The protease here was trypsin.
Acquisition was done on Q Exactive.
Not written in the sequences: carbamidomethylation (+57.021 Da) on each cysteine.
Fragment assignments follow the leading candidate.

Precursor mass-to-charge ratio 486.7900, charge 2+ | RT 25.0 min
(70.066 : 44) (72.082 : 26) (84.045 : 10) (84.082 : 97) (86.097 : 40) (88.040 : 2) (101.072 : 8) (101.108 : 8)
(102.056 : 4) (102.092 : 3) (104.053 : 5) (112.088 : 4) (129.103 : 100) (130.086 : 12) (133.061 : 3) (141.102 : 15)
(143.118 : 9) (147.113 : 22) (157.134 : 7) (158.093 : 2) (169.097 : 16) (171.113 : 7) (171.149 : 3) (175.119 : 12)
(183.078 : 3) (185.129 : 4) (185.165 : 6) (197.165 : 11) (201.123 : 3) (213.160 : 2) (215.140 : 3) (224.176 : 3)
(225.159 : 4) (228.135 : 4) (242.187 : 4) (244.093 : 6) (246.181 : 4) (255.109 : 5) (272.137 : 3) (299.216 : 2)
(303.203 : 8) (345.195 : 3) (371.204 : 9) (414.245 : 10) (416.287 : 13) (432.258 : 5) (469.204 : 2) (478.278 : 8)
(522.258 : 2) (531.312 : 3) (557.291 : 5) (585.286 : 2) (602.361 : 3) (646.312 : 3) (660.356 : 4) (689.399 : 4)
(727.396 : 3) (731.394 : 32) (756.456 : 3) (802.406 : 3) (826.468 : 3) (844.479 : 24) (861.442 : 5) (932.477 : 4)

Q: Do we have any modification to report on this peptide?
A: No, none.

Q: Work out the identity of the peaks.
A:
- 147.113: y1
- 246.181: y2
- 303.203: y3
- 416.287: y4
- 531.312: y5
- 660.356: y6
- 731.394: y7
- 844.479: y8
- 242.187: b2
- 557.291: b5
- 727.396: b7
- 826.468: b8
- 129.103: y1-H2O
- 130.086: y1-NH3
- 224.176: b2-H2O
- 225.159: b2-NH3
- 101.108: a1
- 478.278: parent-NH3²⁺
- 72.082: imm V
- 84.045: imm E-H2O
- 84.082: imm K-NH3
- 86.097: imm L/I
- 88.040: imm D
- 102.056: imm E

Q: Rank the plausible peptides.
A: {"KLAEDLGVK": 0.99}

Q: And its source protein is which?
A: Amino acid ABC transporter substrate-binding protein, PAAT family (Pden_4927, A1BBU3), residues 66 to 74.

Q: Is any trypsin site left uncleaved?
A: Number missed: 1, directly after K1.

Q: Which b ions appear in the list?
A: b2, b5, b7 and b8.

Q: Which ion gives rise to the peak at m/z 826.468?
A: The peak at m/z 826.468 is b8: the first 8 residues (KLAEDLGV), charge 1+.